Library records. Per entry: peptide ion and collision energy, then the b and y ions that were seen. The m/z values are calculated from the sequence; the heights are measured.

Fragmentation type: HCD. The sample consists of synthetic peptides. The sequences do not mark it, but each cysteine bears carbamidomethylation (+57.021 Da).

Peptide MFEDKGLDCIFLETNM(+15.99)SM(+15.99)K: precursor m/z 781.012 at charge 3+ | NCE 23
(147.11 14) y1
(279.12 10) b2
(294.15 3) y2
(372.16 2) y6 2+
(381.18 13) y3
(408.16 5) b3
(436.68 6) y7 2+
(493.22 24) y8 2+
(523.19 2) b4
(528.22 9) y4
(548.73 30) b9 2+
(566.75 43) y9 2+
(605.27 43) b10 2+
(623.30 2) y10 2+
(642.26 30) y5
(651.28 2) b5
(678.80 54) b11 2+
(703.31 3) y11 2+
(735.34 27) b12 2+
(743.31 69) y6
(799.87 28) b13 2+
(821.39 6) b7
(850.39 12) b14 2+
(872.35 100) y7
(967.44 10) y16 2+
(980.93 8) b16 2+
(985.43 65) y8
(1031.96 17) y17 2+
(1096.44 26) b9
(1097.96 7) b18 2+
(1105.49 8) y18 2+
(1132.50 48) y9
(1209.53 46) b10
(1356.60 22) b11

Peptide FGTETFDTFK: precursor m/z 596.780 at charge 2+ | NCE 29
(147.11 27) y1
(205.10 44) b2
(294.18 15) y2
(306.14 21) b3
(395.23 38) y3
(510.26 19) y4
(657.32 47) y5
(758.37 100) y6
(887.41 63) y7
(988.46 52) y8
(1045.48 89) y9

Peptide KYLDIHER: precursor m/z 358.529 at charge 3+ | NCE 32
(175.12 49) y1
(221.11 59) y3 2+
(277.66 15) y4 2+
(304.16 52) y2
(335.17 9) y5 2+
(391.71 10) y6 2+
(405.25 2) b3
(441.22 80) y3
(473.24 3) y7 2+
(520.28 6) b4
(554.30 53) y4
(669.33 100) y5
(782.42 30) y6

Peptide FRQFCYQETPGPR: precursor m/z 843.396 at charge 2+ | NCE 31
(426.25 67) y4
(527.29 100) y5
(1159.50 67) b8
(1260.55 67) b9
(1382.62 33) y11

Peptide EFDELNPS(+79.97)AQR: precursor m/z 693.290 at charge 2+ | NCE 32
(175.12 48) y1
(277.12 44) b2
(303.18 18) y2
(319.64 26) y5 2+
(374.21 36) y3
(392.15 71) b3
(521.19 48) b4
(541.21 32) y4
(634.27 17) b5
(638.27 100) y5
(748.31 14) b6
(752.31 76) y6
(865.39 51) y7
(994.44 27) y8
(1109.46 52) y9

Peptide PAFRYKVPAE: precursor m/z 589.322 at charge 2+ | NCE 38
(148.06 24) y1
(169.10 92) b2
(219.10 35) y2
(272.16 11) y5 2+
(316.15 100) y3
(318.17 6) b5 2+
(382.22 15) b6 2+
(415.22 4) y4
(431.75 21) b7 2+
(472.27 18) b4
(480.28 8) b8 2+
(515.80 6) b9 2+
(635.33 5) b5
(763.42 73) b6
(862.49 67) b7
(1009.55 6) y8
(1080.58 6) y9

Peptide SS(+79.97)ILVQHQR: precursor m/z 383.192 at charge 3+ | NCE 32
(175.12 26) y1
(220.62 11) y3 2+
(255.04 3) b2
(284.65 8) y4 2+
(303.18 32) y2
(334.19 29) y5 2+
(390.73 33) y6 2+
(423.20 8) b7 2+
(440.24 71) y3
(447.27 1) y7 2+
(568.30 100) y4
(667.36 69) y5
(780.45 23) y6

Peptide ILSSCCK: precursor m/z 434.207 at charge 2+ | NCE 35
(147.11 20) y1
(227.18 15) b2
(307.14 57) y2
(467.17 32) y3
(554.21 25) y4
(641.24 100) y5
(754.32 31) y6